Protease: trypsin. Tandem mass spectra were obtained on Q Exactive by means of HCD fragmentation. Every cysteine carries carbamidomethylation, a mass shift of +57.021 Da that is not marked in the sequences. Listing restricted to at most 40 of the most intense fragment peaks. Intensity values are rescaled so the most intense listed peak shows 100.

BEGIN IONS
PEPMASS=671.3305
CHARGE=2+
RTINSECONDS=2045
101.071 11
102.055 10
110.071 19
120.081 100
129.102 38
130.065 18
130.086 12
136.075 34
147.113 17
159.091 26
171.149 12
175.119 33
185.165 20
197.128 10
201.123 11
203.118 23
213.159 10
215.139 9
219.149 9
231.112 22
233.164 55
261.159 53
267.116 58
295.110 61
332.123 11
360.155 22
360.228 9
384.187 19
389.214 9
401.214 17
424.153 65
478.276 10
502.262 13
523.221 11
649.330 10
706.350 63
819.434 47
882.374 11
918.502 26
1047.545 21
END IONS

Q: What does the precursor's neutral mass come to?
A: 1340.646 Da, found by subtracting 1.00728 from the m/z and multiplying the difference by 2.

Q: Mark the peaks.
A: 175.119 [y1+ +R], 401.214 [y3+ +PE], 502.262 [y4+ +T], 649.330 [y5+ +F], 706.350 [y6+ +G], 819.434 [y7+ +L], 918.502 [y8+ +V], 1047.545 [y9+ +E], 295.110 [b2+ +M[+15.9949]F], 424.153 [b3+ +E], 523.221 [b4+ +V], 384.187 [y3-NH3+], 231.112 [b2-CH4SO+], 360.155 [b3-CH4SO+], 267.116 [a2+], 185.165 [internal-VL-CO], 213.159 [internal-VL], 102.055 [immonium E], 120.081 [immonium F]

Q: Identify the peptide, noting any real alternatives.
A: M[+15.9949]FEVLGFTPER
How sure: 0.99

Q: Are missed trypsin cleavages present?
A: Count: 0.

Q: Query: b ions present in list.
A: b2, b3 and b4.

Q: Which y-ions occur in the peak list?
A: y1, y3, y4, y5, y6, y7, y8 and y9.